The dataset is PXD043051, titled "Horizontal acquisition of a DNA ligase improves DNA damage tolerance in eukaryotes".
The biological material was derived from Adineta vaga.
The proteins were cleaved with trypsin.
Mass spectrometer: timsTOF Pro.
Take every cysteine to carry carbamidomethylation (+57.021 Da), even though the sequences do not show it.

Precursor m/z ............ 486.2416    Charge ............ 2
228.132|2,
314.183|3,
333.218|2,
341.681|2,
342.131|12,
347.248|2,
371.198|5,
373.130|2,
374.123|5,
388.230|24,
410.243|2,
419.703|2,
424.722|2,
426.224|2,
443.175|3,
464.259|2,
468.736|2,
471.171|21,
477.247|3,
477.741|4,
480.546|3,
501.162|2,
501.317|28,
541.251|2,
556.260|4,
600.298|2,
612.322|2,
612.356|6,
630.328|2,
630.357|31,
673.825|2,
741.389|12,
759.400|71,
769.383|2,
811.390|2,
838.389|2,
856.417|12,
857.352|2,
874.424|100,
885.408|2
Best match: PDEEIGGVR
Probability: 99%
PTMs: none
Theoretical neutral mass: 970.4720 Da
Mass error: -3.4 ppm
Matched intensity: 85%
Bond coverage: 5 of 8
Peak annotations:
228.132|2 "internal IGG",
314.183|3 "y3-NH3",
333.218|2 "none",
341.681|2 "none",
342.131|12 "b3",
347.248|2 "none",
371.198|5 "y4-NH3",
373.130|2 "none",
374.123|5 "none",
388.230|24 "y4",
410.243|2 "none",
419.703|2 "none",
424.722|2 "none",
426.224|2 "none",
443.175|3 "a4",
464.259|2 "none",
468.736|2 "none",
471.171|21 "b4",
477.247|3 "none",
477.741|4 "none",
480.546|3 "none",
501.162|2 "none",
501.317|28 "y5",
541.251|2 "none",
556.260|4 "none",
600.298|2 "none",
612.322|2 "none",
612.356|6 "y6-H2O",
630.328|2 "none",
630.357|31 "y6",
673.825|2 "none",
741.389|12 "y7-H2O",
759.400|71 "y7",
769.383|2 "none",
811.390|2 "none",
838.389|2 "none",
856.417|12 "y8-H2O",
857.352|2 "none",
874.424|100 "y8",
885.408|2 "none"